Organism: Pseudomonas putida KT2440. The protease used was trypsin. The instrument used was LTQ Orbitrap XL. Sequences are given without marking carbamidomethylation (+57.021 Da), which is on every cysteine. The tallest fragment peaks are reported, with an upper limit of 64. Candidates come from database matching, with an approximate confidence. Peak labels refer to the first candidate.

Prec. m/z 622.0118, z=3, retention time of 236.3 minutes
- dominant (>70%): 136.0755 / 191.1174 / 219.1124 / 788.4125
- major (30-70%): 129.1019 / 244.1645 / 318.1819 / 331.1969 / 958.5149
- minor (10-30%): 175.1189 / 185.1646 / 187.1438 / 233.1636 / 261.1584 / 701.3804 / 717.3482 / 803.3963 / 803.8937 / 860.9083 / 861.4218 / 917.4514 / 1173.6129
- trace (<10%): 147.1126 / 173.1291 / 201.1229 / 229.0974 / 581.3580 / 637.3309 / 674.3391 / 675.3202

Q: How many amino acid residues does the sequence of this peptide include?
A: 17 residues long.

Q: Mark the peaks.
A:
* 129.1019 = y1-H2O
* 147.1126 = y1
* 173.1291 = internal LS-CO
* 191.1174 = a2
* 201.1229 = internal LS
* 219.1124 = b2
* 233.1636 = internal LF-CO
* 244.1645 = y2
* 261.1584 = internal LF
* 318.1819 = b3
* 331.1969 = y3
* 701.3804 = y6
* 788.4125 = y7
* 958.5149 = y9
* 1173.6129 = y11

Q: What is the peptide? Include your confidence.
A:
1. AFVLFLSQGLSQELSPK: 0.99

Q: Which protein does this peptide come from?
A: NADP-dependent 3-hydroxy acid dehydrogenase YdfG (PP_2989, Q88IL0), residues 158 to 174.

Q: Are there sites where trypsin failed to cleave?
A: No site was missed.

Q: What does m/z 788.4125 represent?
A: Ion: y7. m/z: 788.4125. Corresponds to the last 7 residues (SQELSPK), charge 1+.

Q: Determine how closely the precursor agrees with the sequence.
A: Theoretical m/z 622.0120; mass error -0.3 ppm.